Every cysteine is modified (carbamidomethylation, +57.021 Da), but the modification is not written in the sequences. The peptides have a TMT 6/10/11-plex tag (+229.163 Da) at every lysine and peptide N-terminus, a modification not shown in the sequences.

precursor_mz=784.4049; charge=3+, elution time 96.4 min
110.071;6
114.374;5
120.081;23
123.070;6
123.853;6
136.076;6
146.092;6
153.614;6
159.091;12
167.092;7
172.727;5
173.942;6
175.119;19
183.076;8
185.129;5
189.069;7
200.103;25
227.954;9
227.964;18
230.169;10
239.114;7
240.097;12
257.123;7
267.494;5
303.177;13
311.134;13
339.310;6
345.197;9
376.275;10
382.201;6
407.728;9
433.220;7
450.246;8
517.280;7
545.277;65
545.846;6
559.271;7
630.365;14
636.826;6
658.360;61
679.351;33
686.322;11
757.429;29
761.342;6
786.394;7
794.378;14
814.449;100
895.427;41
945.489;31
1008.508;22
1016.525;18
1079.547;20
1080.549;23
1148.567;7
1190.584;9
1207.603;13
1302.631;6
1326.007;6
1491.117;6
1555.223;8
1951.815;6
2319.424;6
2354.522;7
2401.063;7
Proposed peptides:
1) DAEIVGMAQQALTDTQFGAR - 0.90
Mods: only the fixed ones
Molecular formula: C97[13C]4H164N27[15N]O34S
Calculated mass: 2350.1790 Da
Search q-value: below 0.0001
Neutral mass: 2350.193 Da
Residues whose order the peaks leave open: A2-E3, T15-Q16, G18-A19
Peak labels:
- 175.119: y1
- 303.177: y3
- 450.246: y4
- 679.351: y6
- 794.378: y7
- 895.427: y8
- 1008.508: y9
- 1079.547: y10
- 1207.603: y11
- 345.197: b1
- 545.277: b3
- 658.360: b4
- 757.429: b5
- 814.449: b6
- 945.489: b7
- 1016.525: b8
- 433.220: y4-NH3
- 1190.584: y11-NH3
- 517.280: a3
- 630.365: a4
- 185.129: AL internal
- 189.069: GM internal
- 200.103: AQ internal
- 257.123: QQ internal
- 120.081: F immonium
- 230.169: cleaved tag
- 1080.549: y10 isotope

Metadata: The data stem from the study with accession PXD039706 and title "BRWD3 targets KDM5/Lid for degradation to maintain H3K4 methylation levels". The sample was sourced from Drosophila melanogaster. The sample: material: embryos; time: 18-24 h after egg laying; extract: anti-HA immunoprecipitation; mixed conditions: BRWD3-HA IP and Oregon-R control IP, 3 replicates each. The sample was digested using trypsin. Spectra from Orbitrap Fusion, fragmentation method HCD.